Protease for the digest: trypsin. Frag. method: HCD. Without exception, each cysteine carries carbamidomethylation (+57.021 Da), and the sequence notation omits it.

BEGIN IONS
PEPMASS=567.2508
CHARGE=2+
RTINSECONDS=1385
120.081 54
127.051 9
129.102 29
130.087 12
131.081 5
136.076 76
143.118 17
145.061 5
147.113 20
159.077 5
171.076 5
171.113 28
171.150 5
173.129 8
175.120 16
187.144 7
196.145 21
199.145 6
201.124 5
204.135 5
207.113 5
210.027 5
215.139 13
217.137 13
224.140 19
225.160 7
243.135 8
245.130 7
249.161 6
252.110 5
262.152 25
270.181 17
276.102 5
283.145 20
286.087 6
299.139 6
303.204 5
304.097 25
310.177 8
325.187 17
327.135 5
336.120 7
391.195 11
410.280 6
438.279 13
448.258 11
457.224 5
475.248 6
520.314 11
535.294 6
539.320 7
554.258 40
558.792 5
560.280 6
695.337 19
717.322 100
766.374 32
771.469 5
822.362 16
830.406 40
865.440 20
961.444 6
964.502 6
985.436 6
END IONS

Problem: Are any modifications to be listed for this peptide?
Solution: Nope.

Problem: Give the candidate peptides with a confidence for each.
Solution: GDMLYYESR 0.99

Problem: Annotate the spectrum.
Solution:
136.076 Y immonium
145.061 a2
175.120 y1
262.152 y2
276.102 a3
286.087 b3-H2O
304.097 b3
391.195 y3
554.258 y4
717.322 y5
830.406 y6
961.444 y7

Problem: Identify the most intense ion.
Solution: Assignment for m/z 717.322: y5, i.e. the last 5 residues (YYESR), charge 1+.